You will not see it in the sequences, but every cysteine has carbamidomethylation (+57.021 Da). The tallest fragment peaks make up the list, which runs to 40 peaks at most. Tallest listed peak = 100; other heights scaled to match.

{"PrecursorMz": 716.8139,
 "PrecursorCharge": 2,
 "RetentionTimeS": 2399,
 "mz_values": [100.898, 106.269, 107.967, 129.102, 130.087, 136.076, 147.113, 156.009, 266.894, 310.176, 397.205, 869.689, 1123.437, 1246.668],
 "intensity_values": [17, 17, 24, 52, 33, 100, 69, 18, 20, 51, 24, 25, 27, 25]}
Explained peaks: y1 147.113; y2 310.176; y3 397.205; b9 1123.437; y1-H2O 129.102; y1-NH3 130.087; Y immonium 136.076
Interpretation: RM(ox)ESLCDQSYK (probable, 90%)
Theoretical neutral mass: 1431.6123 Da; Error: +0.7 ppm; Matched intensity: 71%; Order not shown by the fragments: R1-Q8

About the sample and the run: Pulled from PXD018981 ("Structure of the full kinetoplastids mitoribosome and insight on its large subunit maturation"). The study covers Leishmania tarentolae and Trypanosoma cruzi cruzi. Proteins were proteolysed with trypsin. Run on Q Exactive.